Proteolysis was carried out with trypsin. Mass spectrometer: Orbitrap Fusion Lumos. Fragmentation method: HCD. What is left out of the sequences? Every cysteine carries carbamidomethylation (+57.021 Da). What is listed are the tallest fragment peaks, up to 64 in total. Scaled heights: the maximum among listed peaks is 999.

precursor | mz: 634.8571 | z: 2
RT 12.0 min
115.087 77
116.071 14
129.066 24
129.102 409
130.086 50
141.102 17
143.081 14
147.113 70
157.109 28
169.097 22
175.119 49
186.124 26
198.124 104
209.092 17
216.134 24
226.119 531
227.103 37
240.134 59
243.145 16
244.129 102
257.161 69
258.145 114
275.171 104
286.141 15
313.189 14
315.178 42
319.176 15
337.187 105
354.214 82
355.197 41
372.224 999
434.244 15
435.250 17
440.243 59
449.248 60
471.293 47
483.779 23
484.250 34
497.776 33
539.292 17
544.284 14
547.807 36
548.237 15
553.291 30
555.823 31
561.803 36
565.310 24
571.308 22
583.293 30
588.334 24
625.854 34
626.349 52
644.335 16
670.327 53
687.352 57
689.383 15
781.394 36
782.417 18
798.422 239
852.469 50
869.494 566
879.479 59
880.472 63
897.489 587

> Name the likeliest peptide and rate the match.
RSAPGGGSKVPQK [0.99]

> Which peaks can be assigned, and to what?
- 129.102: y1-H2O
- 130.086: y1-NH3
- 141.102: internal AP-CO
- 147.113: y1
- 169.097: internal AP
- 198.124: internal PQ-CO
- 216.134: internal SK
- 226.119: internal PQ
- 257.161: y2-H2O
- 258.145: y2-NH3
- 275.171: y2
- 315.178: b3
- 354.214: y3-H2O
- 355.197: y3-NH3
- 372.224: y3
- 440.243: b10-H2O²⁺
- 449.248: b10²⁺
- 471.293: y4
- 484.250: internal PGGGSK
- 497.776: b11²⁺
- 553.291: b12-NH3²⁺
- 561.803: b12²⁺
- 583.293: b7
- 625.854: precursor-H2O²⁺
- 626.349: precursor-NH3²⁺
- 670.327: b8
- 781.394: b9-NH3
- 798.422: b9
- 869.494: a10
- 879.479: b10-H2O
- 880.472: b10-NH3
- 897.489: b10

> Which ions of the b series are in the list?
b3, b7, b8, b9, b10, b11 and b12.

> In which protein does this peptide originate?
Nucleophosmin (NPM1, P06748), residues 142 to 154.

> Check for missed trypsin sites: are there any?
Number missed: 2, directly after R1 and K9.